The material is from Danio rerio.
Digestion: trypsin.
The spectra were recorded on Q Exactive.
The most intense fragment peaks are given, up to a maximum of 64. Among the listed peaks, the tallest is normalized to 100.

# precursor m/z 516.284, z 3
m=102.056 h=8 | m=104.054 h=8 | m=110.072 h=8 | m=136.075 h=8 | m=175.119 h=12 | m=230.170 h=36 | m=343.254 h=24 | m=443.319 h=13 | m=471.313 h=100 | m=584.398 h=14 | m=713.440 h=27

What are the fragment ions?
y1 +R = 175.119, b1 +[TMT6plex]-L = 343.254, b2 +Q = 471.313, b3 +I = 584.398, b4 +E = 713.440, a2 = 443.319, imm E = 102.056, imm M = 104.054, whole tag = 230.170

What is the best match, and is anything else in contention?
#1 [TMT6plex]-LQIEAMDLQTR (99%)

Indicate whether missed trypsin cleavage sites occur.
Missed cleavages: none.